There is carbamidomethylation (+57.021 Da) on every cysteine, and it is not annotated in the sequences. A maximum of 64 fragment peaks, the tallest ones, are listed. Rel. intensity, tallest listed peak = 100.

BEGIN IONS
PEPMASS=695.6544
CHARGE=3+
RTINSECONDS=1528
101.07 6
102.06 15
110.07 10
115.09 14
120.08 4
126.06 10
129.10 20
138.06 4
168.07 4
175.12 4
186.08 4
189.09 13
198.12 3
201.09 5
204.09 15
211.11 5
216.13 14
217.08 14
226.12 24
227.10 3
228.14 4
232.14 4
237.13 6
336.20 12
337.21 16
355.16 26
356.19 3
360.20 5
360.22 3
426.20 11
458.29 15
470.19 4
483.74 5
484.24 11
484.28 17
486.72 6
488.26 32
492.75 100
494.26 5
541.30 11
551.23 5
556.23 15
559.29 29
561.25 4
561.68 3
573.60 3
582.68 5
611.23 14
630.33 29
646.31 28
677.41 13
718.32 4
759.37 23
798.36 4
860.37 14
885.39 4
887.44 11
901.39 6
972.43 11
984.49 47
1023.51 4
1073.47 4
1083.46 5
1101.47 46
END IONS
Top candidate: SESKPDQEAEPQEAAGAQGR (almost certain)
Mods: none; Molecular formula: C83H133N27O36; Share of listed intensity explained: 63%; Bond coverage: 12 of 19; Source protein: Band 4.1-like protein 3 (EPB41L3, Q9Y2J2); Position in protein: 9-28; Order not fixed by the main ion series: S1-E2, S3-E8, G16-A17
Explained peaks: 101.07 -> imm Q, 102.06 -> imm E, 175.12 -> y1, 189.09 -> a2, 198.12 -> internal PQ-CO, 201.09 -> internal EA, 216.13 -> internal SK, 217.08 -> b2, 226.12 -> internal PQ, 227.10 -> internal EP, 232.14 -> y2, 355.16 -> internal EPQ, 360.20 -> y3, 426.20 -> internal AEPQ, 470.19 -> internal PDQE, 483.74 -> y10-H2O++, 484.24 -> y10-NH3++, 486.72 -> b9++, 488.26 -> y5, 492.75 -> y10++, 559.29 -> y6, 630.33 -> y7, 759.37 -> y8, 887.44 -> y9, 901.39 -> b8, 972.43 -> b9, 984.49 -> y10, 1073.47 -> a10, 1083.46 -> b10-H2O, 1101.47 -> b10

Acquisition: The sample was sourced from Homo sapiens. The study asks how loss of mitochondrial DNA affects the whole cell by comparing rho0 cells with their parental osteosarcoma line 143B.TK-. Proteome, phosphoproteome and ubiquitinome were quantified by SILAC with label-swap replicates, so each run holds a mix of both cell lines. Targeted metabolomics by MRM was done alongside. Recorded for this sample: material: cells; strain: 143B.TK- and its rho0 derivative (mixed); method: SILAC labelling, Q Exactive; silac mix: rho0 cells versus parental 143B.TK- cells. Fragmentation = HCD.